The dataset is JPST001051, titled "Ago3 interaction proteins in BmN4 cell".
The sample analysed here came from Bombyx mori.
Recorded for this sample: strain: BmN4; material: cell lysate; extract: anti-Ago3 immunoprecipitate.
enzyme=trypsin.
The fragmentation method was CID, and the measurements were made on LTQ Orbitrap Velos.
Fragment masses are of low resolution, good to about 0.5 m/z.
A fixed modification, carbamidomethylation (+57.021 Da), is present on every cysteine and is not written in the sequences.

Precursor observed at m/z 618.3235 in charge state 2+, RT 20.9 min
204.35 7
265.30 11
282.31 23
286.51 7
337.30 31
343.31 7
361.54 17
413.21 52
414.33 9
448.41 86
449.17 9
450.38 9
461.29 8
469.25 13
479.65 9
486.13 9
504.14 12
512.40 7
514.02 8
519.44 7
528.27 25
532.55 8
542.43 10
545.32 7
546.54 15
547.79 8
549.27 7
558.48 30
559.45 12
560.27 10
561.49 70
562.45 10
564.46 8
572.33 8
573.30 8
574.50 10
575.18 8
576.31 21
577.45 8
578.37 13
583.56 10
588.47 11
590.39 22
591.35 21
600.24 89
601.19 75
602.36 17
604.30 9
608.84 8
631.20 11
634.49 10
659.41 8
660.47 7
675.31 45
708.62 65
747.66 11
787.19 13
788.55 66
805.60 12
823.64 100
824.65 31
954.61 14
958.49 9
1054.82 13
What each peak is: 265.30 [b3-17], 282.31 [b3], 343.31 [y3-18], 361.54 [y3], 413.21 [b4], 414.33 [b4 iso1], 448.41 [y4], 528.27 [b5], 561.49 [y5], 562.45 [y5 iso1], 675.31 [b6], 708.62 [y6], 788.55 [b7], 805.60 [y7-18], 823.64 [y7], 824.65 [y7 iso1], 954.61 [y8], 958.49 [b9-18]
Top candidate: (-17.03)-QVAMDFLSTLK
Assignment confidence: secure, 99%
Mods: cyclisation to pyroglutamate on the N-terminus; Molecular formula: C56H90N12O17S; Theoretical neutral mass: 1234.6268 Da; Error: +4.6 ppm; Share of listed intensity explained: 50%; Bond coverage: 6 of 10; Measured neutral mass: 1234.632 Da